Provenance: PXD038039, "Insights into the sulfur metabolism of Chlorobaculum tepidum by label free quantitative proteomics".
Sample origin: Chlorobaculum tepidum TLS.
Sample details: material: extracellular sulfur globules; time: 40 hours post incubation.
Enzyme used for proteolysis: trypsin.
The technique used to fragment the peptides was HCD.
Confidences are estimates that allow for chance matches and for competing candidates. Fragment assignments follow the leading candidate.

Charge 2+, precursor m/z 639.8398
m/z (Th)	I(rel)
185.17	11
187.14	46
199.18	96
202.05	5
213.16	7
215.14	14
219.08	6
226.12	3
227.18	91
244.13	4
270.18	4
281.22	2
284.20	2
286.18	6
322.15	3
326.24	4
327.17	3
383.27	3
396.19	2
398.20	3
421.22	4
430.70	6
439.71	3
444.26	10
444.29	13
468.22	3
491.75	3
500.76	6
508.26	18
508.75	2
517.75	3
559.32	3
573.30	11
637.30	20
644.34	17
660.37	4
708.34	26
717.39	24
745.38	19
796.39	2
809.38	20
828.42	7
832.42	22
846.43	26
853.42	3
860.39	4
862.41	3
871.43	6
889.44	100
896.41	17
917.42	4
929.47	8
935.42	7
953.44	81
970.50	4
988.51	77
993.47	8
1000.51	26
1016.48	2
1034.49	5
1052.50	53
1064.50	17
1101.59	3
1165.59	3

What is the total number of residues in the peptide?
Number of residues: 12.

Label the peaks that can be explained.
{"322.15": "y(2) +M(+15.99)R", "421.22": "y(3) +V", "508.26": "y(4) +S", "637.30": "y(5) +E", "708.34": "y(6) +A", "809.38": "y(7) +T", "896.41": "y(8) +S", "953.44": "y(9) +G", "1052.50": "y(10) +V", "1165.59": "y(11) +L", "227.18": "b(2) +LL", "326.24": "b(3) +V", "383.27": "b(4) +G", "444.26": "y(4)-CH4SO", "573.30": "y(5)-CH4SO", "644.34": "y(6)-CH4SO", "745.38": "y(7)-CH4SO", "396.19": "y(7)-H2O^2", "832.42": "y(8)-CH4SO", "439.71": "y(8)-H2O^2", "889.44": "y(9)-CH4SO", "935.42": "y(9)-H2O", "468.22": "y(9)-H2O^2", "988.51": "y(10)-CH4SO", "1034.49": "y(10)-H2O", "517.75": "y(10)-H2O^2", "1101.59": "y(11)-CH4SO", "199.18": "a(2)", "185.17": "LV-CO internal", "213.16": "LV internal", "226.12": "VGS-H2O internal", "244.13": "VGS internal", "270.18": "LVG internal"}

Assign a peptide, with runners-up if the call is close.
1) LLVGSTAESVM(+15.99)R [99%]
Apparently also in the isolation window: TIAM(+15.99)EGTDGLVR, charge 2, m/z 639.82; its peaks: b(2) 215.14, b(3) 286.18, y(4) 444.29, y(5) 559.32, y(6) 660.37, y(7) 717.39, y(8) 846.43, y(9) 993.47, y(10) 1064.50